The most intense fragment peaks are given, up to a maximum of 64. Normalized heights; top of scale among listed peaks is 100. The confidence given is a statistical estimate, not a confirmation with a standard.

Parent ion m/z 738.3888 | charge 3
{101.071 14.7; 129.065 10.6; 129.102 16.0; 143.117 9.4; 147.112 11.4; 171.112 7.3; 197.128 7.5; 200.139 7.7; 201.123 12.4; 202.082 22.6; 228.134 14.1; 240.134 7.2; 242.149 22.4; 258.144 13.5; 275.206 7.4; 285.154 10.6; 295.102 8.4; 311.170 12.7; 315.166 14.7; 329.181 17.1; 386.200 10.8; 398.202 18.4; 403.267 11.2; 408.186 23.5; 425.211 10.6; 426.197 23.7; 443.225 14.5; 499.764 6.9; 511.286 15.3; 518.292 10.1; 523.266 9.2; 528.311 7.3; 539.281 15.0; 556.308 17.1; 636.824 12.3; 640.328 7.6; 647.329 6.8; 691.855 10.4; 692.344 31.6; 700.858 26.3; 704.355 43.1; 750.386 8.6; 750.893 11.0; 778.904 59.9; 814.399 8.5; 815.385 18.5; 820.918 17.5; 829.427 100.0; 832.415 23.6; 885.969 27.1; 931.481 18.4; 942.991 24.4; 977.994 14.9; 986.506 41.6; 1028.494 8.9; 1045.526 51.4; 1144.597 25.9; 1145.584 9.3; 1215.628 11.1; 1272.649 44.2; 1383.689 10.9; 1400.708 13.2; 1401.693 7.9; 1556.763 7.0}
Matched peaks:
* 147.11 = y1
* 275.21 = y2
* 403.27 = y3
* 518.29 = y4
* 647.33 = y5
* 704.36 = y6
* 832.42 = y7
* 931.48 = y8
* 1045.53 = y9
* 523.27 = y9(2+)
* 1144.60 = y10
* 1215.63 = y11
* 1272.65 = y12
* 636.82 = y12(2+)
* 1400.71 = y13
* 700.86 = y13(2+)
* 750.39 = y14(2+)
* 778.90 = y15(2+)
* 829.43 = y16(2+)
* 885.97 = y17(2+)
* 942.99 = y18(2+)
* 986.51 = y19(2+)
* 129.07 = b2
* 242.15 = b3
* 329.18 = b4
* 443.23 = b5
* 556.31 = b6
* 129.10 = y1-18
* 315.17 = y5-18(2+)
* 814.40 = y7-18
* 815.39 = y7-17
* 1028.49 = y9-17
* 1383.69 = y13-17
* 691.86 = y13-18(2+)
* 692.34 = y13-17(2+)
* 820.92 = y16-17(2+)
* 977.99 = y19-17(2+)
* 311.17 = b4-18
* 425.21 = b5-18
* 426.20 = b5-17
* 539.28 = b6-17
* 640.33 = b7-17
* 101.07 = a2
* 528.31 = a6
* 143.12 = GI-28 internal
* 171.11 = GI internal
* 200.14 = NL-28 internal
* 201.12 = IS internal
* 202.08 = SN internal
* 228.13 = NL internal
* 240.13 = GIS-18 internal
* 258.14 = GIS internal
* 285.15 = GVQ internal
* 386.20 = NLTG internal
* 750.89 = y14(2+)+i
Best candidate: AGISNLTGVQGAVNVQGEDQKK - 0.99
Mods: none | Error: -0.1 ppm | Source protein: fructose-bisphosphatase (AXG93_2015s1180, A0A176W444) | Location: 135-156 | Neutral mass: 2212.145 Da | Order taken from the database: A1-G2

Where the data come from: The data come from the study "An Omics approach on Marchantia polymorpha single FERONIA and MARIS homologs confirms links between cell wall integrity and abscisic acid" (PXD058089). The analysed material came from Marchantia polymorpha. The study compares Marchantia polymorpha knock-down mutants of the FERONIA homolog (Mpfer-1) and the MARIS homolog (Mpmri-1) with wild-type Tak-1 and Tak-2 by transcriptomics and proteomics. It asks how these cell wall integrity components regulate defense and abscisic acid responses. Experimental condition: run type: fraction series; material: thallus with rhizoids; pooled conditions: Tak-1, Tak-2, Mpfer-1, Mpmri-1; extract: strong cation exchange fractionation; fraction: SCX fraction 6. Proteins were proteolysed with trypsin. The instrument in this experiment was Q Exactive Plus; ions were fragmented by HCD.